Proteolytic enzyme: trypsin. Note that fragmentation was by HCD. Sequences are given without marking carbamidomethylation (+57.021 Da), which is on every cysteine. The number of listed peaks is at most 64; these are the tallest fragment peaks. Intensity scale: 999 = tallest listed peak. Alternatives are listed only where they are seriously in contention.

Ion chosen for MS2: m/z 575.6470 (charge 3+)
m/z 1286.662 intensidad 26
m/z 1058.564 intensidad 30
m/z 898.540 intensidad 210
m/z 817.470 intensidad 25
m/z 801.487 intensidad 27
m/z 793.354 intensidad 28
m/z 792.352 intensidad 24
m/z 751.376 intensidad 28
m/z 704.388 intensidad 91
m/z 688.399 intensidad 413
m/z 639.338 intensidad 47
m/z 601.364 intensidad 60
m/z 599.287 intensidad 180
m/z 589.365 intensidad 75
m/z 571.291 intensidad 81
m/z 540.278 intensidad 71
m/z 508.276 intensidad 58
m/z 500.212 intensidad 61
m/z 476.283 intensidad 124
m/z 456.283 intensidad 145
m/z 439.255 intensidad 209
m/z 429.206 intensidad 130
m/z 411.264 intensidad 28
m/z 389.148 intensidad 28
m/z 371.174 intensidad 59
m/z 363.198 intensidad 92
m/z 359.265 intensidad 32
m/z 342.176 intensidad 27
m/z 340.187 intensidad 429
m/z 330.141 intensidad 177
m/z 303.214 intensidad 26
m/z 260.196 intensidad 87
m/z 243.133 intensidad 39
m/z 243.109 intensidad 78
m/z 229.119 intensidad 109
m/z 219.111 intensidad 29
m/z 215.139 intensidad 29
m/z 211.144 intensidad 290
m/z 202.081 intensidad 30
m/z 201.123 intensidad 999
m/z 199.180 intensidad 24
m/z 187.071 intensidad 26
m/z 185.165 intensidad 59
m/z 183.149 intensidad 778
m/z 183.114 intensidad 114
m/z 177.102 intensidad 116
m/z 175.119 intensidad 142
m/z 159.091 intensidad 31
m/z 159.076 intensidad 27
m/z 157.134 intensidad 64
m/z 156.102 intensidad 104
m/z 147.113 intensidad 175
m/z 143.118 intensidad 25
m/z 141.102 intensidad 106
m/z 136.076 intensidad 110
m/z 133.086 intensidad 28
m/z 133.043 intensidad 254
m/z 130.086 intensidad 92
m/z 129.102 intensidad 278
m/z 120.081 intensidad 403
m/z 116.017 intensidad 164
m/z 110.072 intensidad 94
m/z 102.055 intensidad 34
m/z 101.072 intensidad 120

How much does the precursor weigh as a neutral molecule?
Multiplying (m/z − 1.00728) by 3 gives a neutral mass of 1723.919 Da.

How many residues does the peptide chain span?
A total of 15 residues.

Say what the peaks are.
147.11: y1+, 260.20: y2+, 359.27: y3+, 601.36: y5+, 688.40: y6+, 801.49: y7+, 898.54: y8+, 1058.56: y9+, 1286.66: y11+, 229.12: b2+, 439.26: b4+, 129.10: y1-H2O+, 130.09: y1-NH3+, 201.12: a2+, 330.14: internal SNQ, 340.19: internal PIE, 342.18: internal NQV, 371.17: internal CPI, 389.15: internal EVC, 429.21: internal SNQV, 540.28: internal PISNQ, 599.29: internal PIEVC, 101.07: Imm-Q, 102.06: Imm-E, 133.04: Imm-C(cam)

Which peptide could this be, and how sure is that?
DIPIEVCPISNQVLK
Probability correct: 0.99

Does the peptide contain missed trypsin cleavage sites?
None present.

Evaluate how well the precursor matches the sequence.
The m/z should be 575.6466 in theory, so the error is +0.8 ppm.

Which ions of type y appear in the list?
y1, y2, y3, y5, y6, y7, y8, y9 and y11.